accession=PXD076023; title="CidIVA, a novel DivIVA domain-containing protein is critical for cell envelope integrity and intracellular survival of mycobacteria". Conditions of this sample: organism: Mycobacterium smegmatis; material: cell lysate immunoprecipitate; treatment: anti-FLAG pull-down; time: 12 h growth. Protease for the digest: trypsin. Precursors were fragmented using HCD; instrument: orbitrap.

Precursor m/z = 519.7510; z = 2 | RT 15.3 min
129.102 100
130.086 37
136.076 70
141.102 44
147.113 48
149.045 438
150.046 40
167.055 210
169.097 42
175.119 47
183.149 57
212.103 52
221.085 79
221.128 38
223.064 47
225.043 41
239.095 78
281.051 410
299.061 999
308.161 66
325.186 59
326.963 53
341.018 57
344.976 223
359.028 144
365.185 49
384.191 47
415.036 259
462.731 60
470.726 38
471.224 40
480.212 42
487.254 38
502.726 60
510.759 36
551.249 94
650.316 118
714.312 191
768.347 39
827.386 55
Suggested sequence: NPLYADAM(+15.99)K
Estimated probability: 99%
Elemental formula: C45H71N11O15S
Monoisotopic mass: 1037.4852 Da
Intensity explained: 23%
Cleavages seen: 7 of 8
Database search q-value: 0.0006
Peak assignments:
129.102 100 y1-18
130.086 37 y1-17
136.076 70 imm(Y)
141.102 44 none
147.113 48 y1
149.045 438 none
150.046 40 none
167.055 210 none
169.097 42 none
175.119 47 none
183.149 57 none
212.103 52 b2
221.085 79 none
221.128 38 none
223.064 47 none
225.043 41 none
239.095 78 none
281.051 410 none
299.061 999 none
308.161 66 b3-17
325.186 59 b3
326.963 53 none
341.018 57 none
344.976 223 none
359.028 144 none
365.185 49 y3
384.191 47 none
415.036 259 none
462.731 60 y8^2+
470.726 38 none
471.224 40 b4-17
480.212 42 y4
487.254 38 y5-64
502.726 60 none
510.759 36 none
551.249 94 y5
650.316 118 y6-64
714.312 191 y6
768.347 39 none
827.386 55 none